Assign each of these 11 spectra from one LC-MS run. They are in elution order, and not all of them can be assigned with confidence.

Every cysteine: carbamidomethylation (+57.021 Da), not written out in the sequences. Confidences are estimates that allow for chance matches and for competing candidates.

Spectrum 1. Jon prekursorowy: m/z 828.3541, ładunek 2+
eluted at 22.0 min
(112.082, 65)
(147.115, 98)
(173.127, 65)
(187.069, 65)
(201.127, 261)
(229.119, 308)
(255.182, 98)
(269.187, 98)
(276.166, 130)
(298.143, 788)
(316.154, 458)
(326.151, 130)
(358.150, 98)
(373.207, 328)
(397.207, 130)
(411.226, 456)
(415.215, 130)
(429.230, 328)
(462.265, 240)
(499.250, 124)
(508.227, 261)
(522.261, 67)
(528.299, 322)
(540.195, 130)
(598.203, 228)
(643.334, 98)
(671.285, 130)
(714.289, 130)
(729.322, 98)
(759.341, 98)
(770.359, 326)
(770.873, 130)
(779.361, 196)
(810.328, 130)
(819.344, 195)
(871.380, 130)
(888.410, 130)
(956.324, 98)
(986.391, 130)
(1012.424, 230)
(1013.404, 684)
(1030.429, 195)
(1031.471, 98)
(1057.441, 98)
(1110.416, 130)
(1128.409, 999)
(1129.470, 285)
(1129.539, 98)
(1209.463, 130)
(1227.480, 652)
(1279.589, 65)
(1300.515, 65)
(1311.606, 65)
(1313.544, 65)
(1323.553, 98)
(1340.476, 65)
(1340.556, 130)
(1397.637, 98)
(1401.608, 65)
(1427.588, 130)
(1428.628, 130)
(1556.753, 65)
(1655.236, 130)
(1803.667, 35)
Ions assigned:
  147.12 y1
  373.21 y3
  1128.41 y10
  1227.48 y11
  1340.56 y12
  1427.59 y13
  714.29 y13²⁺
  229.12 b2
  316.15 b3
  429.23 b4
  528.30 b5
  643.33 b6
  1030.43 y10-H3PO4
  1110.42 y10-H2O
  1209.46 y11-H2O
  1323.55 y12-NH3
  298.14 b3-H2O
  411.23 b4-H2O
  201.13 a2
  779.36 parent-H3PO4²⁺
  819.34 parent-H2O²⁺
  415.22 int(SLVD)
Putative IDs:
1) DLSLVDGEGETS[Phospho]PEK, 90%
2) DLSLVDGEGET[Phospho]SPEK, 5%
Calculated monoisotopic mass: 1654.6975 Da | Share of listed intensity explained: 54%

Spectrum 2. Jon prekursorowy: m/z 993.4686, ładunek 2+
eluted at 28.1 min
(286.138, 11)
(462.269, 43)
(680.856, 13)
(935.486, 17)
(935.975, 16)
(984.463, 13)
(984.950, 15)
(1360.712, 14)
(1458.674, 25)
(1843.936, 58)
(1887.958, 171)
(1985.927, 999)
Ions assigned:
  1458.67 y12
  286.14 b3
  1360.71 y12-H3PO4
  680.86 y12-H3PO4²⁺
  984.46 parent-H2O²⁺
  984.95 parent-NH3²⁺
  1985.93 parent
Putative IDs:
1) GVEIEPYSSLNTS[Phospho]PTRR, 35%
2) GVEIEPYSS[Phospho]LNTSPTRR, 5%
3) GVEIEPYS[Phospho]SLNTSPTRR, 5%
4) GVEIEPYSSLNTSPT[Phospho]RR, 5%
5) none of these, 50%

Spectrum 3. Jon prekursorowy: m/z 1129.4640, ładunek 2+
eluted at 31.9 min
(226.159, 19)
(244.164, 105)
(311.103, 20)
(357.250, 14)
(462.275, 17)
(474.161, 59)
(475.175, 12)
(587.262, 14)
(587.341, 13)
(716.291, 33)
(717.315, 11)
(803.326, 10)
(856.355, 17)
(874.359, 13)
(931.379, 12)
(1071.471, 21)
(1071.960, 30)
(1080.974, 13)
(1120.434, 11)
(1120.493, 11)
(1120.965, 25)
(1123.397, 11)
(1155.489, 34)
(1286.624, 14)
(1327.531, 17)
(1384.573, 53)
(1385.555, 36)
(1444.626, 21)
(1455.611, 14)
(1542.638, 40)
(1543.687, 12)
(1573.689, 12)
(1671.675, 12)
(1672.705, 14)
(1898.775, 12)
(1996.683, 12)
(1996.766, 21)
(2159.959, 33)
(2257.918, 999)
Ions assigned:
  244.16 y2
  357.25 y3
  587.34 y5
  1155.49 y10
  1327.53 y12
  1384.57 y13
  1455.61 y14
  1542.64 y15
  1671.68 y16
  311.10 b2
  474.16 b3
  587.26 b4
  716.29 b5
  803.33 b6
  874.36 b7
  931.38 b8
  1573.69 y16-H3PO4
  856.36 b7-H2O
  1385.56 b13-H2O
  1996.77 b18-H2O
  1120.97 parent-NH3²⁺
  2257.92 parent
Putative IDs:
1) M[Oxidation]YYLESAGGDGDQTS[Phospho]ETIPK, 60%
2) M[Oxidation]YYLESAGGDGDQT[Phospho]SETIPK, 35%

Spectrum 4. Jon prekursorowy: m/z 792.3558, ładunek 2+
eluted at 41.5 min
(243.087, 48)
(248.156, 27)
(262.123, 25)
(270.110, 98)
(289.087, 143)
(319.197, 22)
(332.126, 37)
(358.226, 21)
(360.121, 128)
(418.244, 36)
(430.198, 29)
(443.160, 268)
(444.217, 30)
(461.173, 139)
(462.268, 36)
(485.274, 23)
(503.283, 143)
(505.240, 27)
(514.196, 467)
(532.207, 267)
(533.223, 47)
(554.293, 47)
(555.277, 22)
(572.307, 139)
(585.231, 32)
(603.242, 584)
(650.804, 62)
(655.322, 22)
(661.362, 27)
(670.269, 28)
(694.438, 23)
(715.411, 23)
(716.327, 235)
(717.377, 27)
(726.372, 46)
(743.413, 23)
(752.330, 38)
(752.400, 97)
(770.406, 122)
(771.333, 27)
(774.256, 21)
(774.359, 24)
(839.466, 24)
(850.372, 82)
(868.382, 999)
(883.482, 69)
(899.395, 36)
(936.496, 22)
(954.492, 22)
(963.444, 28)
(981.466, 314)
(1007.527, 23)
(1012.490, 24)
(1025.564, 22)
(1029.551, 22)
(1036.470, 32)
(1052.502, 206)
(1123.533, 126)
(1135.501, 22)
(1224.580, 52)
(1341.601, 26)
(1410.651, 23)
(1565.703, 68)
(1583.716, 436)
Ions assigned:
  248.16 y2
  319.20 y3
  503.28 y5
  670.27 y6
  771.33 y7
  868.38 y8
  981.47 y9
  1052.50 y10
  1123.53 y11
  1224.58 y12
  1410.65 y14
  289.09 b2
  360.12 b3
  461.17 b4
  532.21 b5
  603.24 b6
  716.33 b7
  485.27 y5-H2O
  572.31 y6-H3PO4
  770.41 y8-H3PO4
  850.37 y8-H2O
  883.48 y9-H3PO4
  963.44 y9-H2O
  1025.56 y11-H3PO4
  443.16 b4-H2O
  514.20 b5-H2O
  585.23 b6-H2O
  332.13 a3
Putative IDs:
1) [Acetyl]-MDATAALPTS[Phospho]PSATK, 98%
Calculated monoisotopic mass: 1582.6950 Da | Share of listed intensity explained: 74% | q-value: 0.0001

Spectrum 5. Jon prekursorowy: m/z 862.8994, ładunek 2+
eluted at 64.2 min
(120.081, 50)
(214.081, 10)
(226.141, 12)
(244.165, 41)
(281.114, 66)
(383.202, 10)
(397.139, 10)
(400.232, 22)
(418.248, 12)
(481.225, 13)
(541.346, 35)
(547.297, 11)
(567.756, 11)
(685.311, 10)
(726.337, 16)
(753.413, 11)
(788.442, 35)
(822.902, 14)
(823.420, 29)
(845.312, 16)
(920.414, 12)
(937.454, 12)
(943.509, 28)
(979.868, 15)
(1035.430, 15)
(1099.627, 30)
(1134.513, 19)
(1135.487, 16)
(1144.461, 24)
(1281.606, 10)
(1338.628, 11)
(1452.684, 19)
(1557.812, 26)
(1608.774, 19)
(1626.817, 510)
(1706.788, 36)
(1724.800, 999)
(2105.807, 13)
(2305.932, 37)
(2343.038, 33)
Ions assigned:
  400.23 y4
  547.30 y5
  943.51 y8
  1099.63 y9
  1557.81 y15
  383.20 y4-NH3
  214.08 b3-H3PO4
  1452.68 b15-H3PO4
  1724.80 parent
  120.08 imm(F)
Putative IDs:
1) S[Phospho]SGAGADRPLWFPGAR, 85%
2) SS[Phospho]GAGADRPLWFPGAR, 5%
Calculated monoisotopic mass: 1723.7832 Da | Share of listed intensity explained: 52% | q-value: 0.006

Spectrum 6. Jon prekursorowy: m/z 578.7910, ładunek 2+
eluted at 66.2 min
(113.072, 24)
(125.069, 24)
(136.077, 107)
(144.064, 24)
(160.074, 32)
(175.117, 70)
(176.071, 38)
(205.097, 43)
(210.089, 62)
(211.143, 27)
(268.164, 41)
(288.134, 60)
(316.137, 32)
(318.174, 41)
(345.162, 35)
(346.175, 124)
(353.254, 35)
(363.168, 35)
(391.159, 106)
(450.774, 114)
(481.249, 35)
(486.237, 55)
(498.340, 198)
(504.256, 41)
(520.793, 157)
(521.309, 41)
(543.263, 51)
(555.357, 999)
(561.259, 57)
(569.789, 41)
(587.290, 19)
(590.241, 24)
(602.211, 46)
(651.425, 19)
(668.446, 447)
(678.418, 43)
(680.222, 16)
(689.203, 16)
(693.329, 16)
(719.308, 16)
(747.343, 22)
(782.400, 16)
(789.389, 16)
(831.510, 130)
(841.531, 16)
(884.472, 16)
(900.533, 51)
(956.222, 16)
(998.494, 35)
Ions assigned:
  175.12 y1
  498.34 y4
  555.36 y5
  668.45 y6
  831.51 y7
  998.49 y8
  602.21 b5
  651.43 y6-NH3
  900.53 y8-H3PO4
  450.77 y8-H3PO4²⁺
  391.16 b4-H3PO4
  561.26 b6-H3PO4
  884.47 b9-H3PO4
  569.79 parent-H2O²⁺
  211.14 int(PL)
  268.16 int(LGP)
  136.08 imm(Y)
Putative IDs:
1) GTS[Phospho]YLGPLIR, 95%
Calculated monoisotopic mass: 1155.5689 Da | Share of listed intensity explained: 67% | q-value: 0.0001

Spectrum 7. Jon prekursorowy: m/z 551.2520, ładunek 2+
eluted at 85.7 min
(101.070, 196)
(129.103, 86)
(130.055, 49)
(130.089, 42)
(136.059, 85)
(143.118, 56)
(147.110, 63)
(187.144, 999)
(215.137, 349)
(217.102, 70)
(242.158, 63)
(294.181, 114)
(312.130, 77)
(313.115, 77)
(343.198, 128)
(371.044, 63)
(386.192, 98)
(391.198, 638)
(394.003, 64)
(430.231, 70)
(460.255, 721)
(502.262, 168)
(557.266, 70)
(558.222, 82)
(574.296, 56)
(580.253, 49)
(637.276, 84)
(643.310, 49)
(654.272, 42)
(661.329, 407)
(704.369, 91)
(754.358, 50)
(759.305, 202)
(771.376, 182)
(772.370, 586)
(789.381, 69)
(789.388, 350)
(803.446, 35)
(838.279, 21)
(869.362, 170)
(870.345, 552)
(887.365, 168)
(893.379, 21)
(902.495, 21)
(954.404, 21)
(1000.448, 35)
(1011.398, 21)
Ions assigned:
  147.11 y1
  294.18 y2
  759.31 y6
  887.37 y7
  1000.45 y8
  215.14 b2
  343.20 b3
  430.23 b4
  129.10 y1-H2O
  130.09 y1-NH3
  460.26 y4-H3PO4
  574.30 y5-H3PO4
  654.27 y5-H2O
  661.33 y6-H3PO4
  789.39 y7-H3PO4
  869.36 y7-H2O
  870.35 y7-NH3
  187.14 a2
  502.26 parent-H3PO4²⁺
  101.07 imm(Q)
Putative IDs:
1) TLQSNPS[Phospho]FK, 99%
Calculated monoisotopic mass: 1100.4903 Da | Share of listed intensity explained: 64% | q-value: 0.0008

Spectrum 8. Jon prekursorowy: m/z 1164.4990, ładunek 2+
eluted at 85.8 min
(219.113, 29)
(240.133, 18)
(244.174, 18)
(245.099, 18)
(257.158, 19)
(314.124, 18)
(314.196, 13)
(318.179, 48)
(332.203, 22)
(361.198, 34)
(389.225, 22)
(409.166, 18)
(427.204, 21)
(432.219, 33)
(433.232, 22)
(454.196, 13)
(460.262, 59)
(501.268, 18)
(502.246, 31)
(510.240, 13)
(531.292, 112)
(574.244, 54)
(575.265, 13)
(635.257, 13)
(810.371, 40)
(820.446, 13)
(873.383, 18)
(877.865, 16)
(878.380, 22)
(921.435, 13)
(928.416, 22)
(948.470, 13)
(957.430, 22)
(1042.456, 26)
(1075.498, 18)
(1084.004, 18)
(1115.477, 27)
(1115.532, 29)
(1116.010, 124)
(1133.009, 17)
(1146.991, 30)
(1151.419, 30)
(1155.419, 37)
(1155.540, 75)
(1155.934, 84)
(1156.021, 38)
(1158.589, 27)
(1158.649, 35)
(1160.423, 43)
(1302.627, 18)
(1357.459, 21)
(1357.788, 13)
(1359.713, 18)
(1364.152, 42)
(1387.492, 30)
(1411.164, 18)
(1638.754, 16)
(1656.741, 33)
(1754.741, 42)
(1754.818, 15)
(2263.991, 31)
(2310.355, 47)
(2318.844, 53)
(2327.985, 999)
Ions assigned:
  432.22 y4
  810.37 y8
  957.43 y9
  1155.54 y11
  1302.63 y12
  1754.74 y16
  877.87 y16²⁺
  1042.46 y19²⁺
  245.10 b2
  574.24 b5
  1656.74 y16-H3PO4
  427.20 b4-H2O
  928.42 b9-H3PO4
  1075.50 b10-H3PO4
  1115.53 parent-H3PO4²⁺
  2327.99 parent
Putative IDs:
1) M[Oxidation]PSLEPSTS[Phospho]FPTFGSYAGNNK, 50%
2) M[Oxidation]PSLEPST[Phospho]SFPTFGSYAGNNK, 20%
3) M[Oxidation]PSLEPS[Phospho]TSFPTFGSYAGNNK, 20%

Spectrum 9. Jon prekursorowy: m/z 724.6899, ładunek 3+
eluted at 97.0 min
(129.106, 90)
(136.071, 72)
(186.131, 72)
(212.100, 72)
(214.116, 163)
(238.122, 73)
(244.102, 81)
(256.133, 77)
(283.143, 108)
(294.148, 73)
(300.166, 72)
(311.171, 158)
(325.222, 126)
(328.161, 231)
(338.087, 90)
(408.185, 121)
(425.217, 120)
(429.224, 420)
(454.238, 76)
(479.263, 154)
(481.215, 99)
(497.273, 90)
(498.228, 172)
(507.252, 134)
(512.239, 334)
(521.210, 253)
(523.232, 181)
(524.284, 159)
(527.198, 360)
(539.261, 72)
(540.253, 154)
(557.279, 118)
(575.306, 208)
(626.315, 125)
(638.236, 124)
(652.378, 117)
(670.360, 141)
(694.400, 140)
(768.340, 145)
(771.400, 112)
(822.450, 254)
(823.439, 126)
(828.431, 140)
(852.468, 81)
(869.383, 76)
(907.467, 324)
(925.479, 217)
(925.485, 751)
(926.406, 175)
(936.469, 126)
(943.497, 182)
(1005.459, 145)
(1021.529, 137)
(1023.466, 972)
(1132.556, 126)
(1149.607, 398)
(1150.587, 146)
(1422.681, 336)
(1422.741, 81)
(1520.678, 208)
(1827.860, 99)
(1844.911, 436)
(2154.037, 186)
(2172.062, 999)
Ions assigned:
  527.20 y5
  768.34 y7
  869.38 y8
  926.41 y9
  1023.47 y10
  512.24 y10²⁺
  1520.68 y15
  1844.91 y18
  214.12 b3
  328.16 b4
  425.22 b5
  524.28 b6
  652.38 b7
  1021.53 b11
  1149.61 b12
  575.31 b12²⁺
  823.44 b17²⁺
  429.22 y5-H3PO4
  557.28 y6-H3PO4
  638.24 y6-NH3
  670.36 y7-H3PO4
  771.40 y8-H3PO4
  828.43 y9-H3PO4
  925.49 y10-H3PO4
  1005.46 y10-H2O
  1422.68 y15-H3PO4
  1827.86 y18-NH3
  408.19 b5-NH3
  507.25 b6-NH3
  1132.56 b12-NH3
  300.17 a4
  2172.06 parent
  283.14 int(QPG)
  311.17 int(VNP)
  325.22 int(PVK)
  497.27 int(PGTLQ)
  498.23 int(PGTNQ)
Putative IDs:
1) GGVNPVKPGTNQPGTLQGGGT[Phospho]R, 99%
Calculated monoisotopic mass: 2171.0484 Da | Share of listed intensity explained: 71% | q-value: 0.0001

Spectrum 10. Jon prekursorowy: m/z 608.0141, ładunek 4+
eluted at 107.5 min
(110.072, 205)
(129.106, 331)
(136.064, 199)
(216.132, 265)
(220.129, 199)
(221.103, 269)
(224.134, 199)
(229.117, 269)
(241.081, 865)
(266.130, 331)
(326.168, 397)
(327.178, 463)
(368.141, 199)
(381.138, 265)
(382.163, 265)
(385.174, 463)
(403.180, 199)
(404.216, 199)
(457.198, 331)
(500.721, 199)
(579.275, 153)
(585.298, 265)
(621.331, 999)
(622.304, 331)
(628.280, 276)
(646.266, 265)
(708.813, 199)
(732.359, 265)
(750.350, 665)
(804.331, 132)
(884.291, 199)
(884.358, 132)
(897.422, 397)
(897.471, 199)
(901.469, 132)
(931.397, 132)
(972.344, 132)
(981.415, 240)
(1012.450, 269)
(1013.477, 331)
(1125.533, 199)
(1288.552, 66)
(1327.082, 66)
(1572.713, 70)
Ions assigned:
  750.35 y7
  897.42 y8
  1012.45 y9
  1125.53 y10
  1572.71 y15
  403.18 b3
  972.34 b8
  385.17 b3-H2O
  646.27 b6-H3PO4
  931.40 b9-H3PO4
  110.07 imm(H)
Putative IDs:
1) HQHSSS[Phospho]LDGSTSLDFEGSDSKK, 30%
2) HQHS[Phospho]SSLDGSTSLDFEGSDSKK, 30%
3) HQHSS[Phospho]SLDGSTSLDFEGSDSKK, 15%
4) HQHSSSLDGS[Phospho]TSLDFEGSDSKK, 5%
5) none of these, 20%

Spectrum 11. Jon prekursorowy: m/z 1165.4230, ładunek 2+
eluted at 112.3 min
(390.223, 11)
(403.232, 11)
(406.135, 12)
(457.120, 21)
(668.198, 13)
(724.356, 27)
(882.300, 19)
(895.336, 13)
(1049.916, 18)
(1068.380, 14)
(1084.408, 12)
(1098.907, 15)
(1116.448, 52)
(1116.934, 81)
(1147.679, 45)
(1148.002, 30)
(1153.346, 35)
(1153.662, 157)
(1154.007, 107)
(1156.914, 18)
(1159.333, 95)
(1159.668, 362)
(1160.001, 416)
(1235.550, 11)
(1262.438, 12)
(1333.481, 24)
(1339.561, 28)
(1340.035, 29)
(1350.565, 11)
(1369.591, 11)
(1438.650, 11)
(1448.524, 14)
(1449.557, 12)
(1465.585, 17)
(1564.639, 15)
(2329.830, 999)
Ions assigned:
  668.20 y5
  882.30 y7
  1068.38 y9
  1333.48 b11
  1448.52 b12
  1098.91 b18²⁺
  1235.55 b11-H3PO4
  1350.57 b12-H3PO4
  1465.59 b13-H3PO4
  1564.64 b14-H3PO4
  1049.92 b18-H3PO4²⁺
  1116.45 parent-H3PO4²⁺
  1156.91 parent-NH3²⁺
  2329.83 parent
Putative IDs:
1) IDHERDES[Phospho]EAADDVEM[Oxidation]EED, 90%
Calculated monoisotopic mass: 2328.8213 Da | Share of listed intensity explained: 45% | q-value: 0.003

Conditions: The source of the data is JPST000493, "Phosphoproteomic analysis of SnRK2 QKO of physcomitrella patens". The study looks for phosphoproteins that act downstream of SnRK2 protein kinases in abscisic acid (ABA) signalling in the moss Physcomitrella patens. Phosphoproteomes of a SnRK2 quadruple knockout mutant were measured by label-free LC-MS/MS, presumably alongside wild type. Recorded for this sample: organism: Physcomitrella patens. Enzyme: trypsin. Instrument of acquisition: TripleTOF 5600.